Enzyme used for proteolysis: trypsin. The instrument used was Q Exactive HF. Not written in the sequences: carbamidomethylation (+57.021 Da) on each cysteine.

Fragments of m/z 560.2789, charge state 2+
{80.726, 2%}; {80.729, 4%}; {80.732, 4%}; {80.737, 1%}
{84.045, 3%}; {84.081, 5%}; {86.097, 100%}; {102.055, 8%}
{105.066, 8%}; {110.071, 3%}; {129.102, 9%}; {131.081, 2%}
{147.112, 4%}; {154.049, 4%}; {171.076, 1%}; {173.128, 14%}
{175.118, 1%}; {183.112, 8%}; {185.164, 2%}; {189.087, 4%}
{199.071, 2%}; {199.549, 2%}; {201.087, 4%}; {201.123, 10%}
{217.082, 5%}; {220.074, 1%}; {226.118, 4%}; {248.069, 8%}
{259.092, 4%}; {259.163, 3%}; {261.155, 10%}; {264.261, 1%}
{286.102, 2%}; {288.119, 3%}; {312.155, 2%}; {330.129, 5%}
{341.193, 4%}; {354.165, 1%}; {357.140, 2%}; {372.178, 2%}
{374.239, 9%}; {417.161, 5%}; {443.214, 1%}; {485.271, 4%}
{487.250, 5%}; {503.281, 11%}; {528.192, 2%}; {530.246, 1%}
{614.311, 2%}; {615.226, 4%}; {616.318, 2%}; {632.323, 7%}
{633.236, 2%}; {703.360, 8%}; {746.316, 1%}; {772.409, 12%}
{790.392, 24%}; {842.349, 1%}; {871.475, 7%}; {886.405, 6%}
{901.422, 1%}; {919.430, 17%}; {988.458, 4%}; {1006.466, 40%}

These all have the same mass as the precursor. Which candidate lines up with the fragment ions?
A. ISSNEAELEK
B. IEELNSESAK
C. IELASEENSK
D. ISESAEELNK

D (ISESAEELNK). Per candidate, the matched b and y ions number 4 for A, 3 for B, 3 for C and 11 for D.

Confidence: near certain
Peaks accounted for:
L/I immonium: 86.097
y9: 1006.466
y7: 790.392
y8: 919.430
a2: 173.128
y4: 503.281
b2: 201.123
y2: 261.155
y3: 374.239
y1-H2O: 129.102
y6: 703.360
E immonium: 102.055
b2-H2O: 183.112
y5: 632.323
K-NH3 immonium: 84.081
AEE internal: 330.129
SE internal: 217.082
ESAE internal: 417.161
EE internal: 259.092
y9-H2O: 988.458
SE-CO internal: 189.087
AE internal: 201.087
y4-H2O: 485.271
y1: 147.112
ESA internal: 288.119
E-H2O immonium: 84.045
SE-H2O internal: 199.071
b3-H2O: 312.155
y5-H2O: 614.311
EEL internal: 372.178
y8-H2O: 901.422
b7: 746.316
EEL-H2O internal: 354.165
AEEL internal: 443.214